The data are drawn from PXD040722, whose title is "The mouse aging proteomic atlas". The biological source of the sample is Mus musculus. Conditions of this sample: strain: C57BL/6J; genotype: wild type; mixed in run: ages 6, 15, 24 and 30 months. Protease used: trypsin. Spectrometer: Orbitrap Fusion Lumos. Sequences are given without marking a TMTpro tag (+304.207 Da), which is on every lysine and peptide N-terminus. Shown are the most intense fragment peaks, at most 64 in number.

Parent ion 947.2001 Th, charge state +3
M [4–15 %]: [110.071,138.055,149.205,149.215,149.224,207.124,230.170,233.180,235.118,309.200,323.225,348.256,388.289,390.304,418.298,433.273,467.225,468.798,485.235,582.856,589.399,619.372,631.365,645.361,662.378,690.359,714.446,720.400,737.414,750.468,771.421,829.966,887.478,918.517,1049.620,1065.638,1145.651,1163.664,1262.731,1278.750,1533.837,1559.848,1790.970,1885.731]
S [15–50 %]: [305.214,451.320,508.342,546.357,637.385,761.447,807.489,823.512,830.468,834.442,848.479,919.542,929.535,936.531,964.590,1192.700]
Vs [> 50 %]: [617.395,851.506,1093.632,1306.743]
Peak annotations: 451.320 [y1] | 508.342 [y2] | 637.385 [y3] | 750.468 [y4] | 807.489 [y5] | 936.531 [y6] | 1049.620 [y7] | 1163.664 [y8] | 1262.731 [y9] | 1533.837 [y12] | 418.298 [b1] | 546.357 [b2] | 617.395 [b3] | 714.446 [b4] | 851.506 [b5] | 964.590 [b6] | 1093.632 [b7] | 1192.700 [b8] | 1306.743 [b9] | 1790.970 [b14] | 619.372 [y3-18] | 918.517 [y6-18] | 1145.651 [y8-18] | 645.361 [b9-17^2] | 1559.848 [b12-18] | 829.966 [b13-18^2] | 887.478 [b14-17^2] | 390.304 [a1] | 589.399 [a3] | 823.512 [a5] | 1065.638 [a7] | 1278.750 [a9] | 207.124 [internal-PH-28] | 235.118 [internal-PH] | 485.235 [internal-PSSVN] | 690.359 [internal-PHLEVN] | 110.071 [immonium H] | 305.214 [intact tag]
Candidate peptides:
1. IQAPHLEVNPSSVNIEGLEGK	99%
Modified residues: only the fixed ones; Elemental formula: C113[13C]14H209N29[15N]4O39; Error: +1.7 ppm; Matched intensity: 73%; Cleavages seen: 18 of 20; Protein match: AHNAK nucleoprotein (Ahnak, E9Q616); Observed mass: 2838.578 Da; Peptide ends: one end was not made by the enzyme; Residues the ladder does not order: P10-S12